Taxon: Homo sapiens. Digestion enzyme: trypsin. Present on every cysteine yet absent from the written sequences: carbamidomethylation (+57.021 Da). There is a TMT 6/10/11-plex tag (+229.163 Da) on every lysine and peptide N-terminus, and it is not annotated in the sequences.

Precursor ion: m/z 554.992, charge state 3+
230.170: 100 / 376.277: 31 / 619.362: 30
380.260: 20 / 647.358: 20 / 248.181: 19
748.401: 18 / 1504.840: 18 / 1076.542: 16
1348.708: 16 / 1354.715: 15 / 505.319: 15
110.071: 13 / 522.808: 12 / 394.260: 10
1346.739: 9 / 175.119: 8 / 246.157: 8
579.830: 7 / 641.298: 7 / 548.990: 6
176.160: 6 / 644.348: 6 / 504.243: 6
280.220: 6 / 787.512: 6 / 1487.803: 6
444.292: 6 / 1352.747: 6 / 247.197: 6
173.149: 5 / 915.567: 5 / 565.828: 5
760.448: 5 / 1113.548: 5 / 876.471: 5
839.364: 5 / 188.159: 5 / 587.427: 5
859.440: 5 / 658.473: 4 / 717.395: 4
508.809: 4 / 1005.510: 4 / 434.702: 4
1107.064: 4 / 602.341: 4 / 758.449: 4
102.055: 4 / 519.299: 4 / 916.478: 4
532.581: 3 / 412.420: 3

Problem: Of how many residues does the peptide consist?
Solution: 8 amino acid residues.

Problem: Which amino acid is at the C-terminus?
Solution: Lysine (K).

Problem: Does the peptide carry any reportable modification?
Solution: None to report.

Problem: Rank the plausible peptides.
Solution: KAEQENEK
Estimated confidence: 0.99
Other contenders: none found

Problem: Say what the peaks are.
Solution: [(102.055, "immonium E"), (230.170, "intact tag"), (376.277, "y1"), (394.260, "b3 2+"), (505.319, "y2"), (522.808, "b5 2+"), (548.990, "precursor-H2O 3+"), (579.830, "b6 2+"), (587.427, "b1"), (602.341, "y3-NH3"), (619.362, "y3"), (644.348, "b7 2+"), (658.473, "b2"), (748.401, "y4"), (787.512, "b3"), (859.440, "y5-NH3"), (876.471, "y5"), (915.567, "b4"), (1005.510, "y6"), (1076.542, "y7")]

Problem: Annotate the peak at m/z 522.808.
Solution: m/z 522.808 is labelled b5 2+, which refers to the first 5 residues (KAEQE), charge 2+.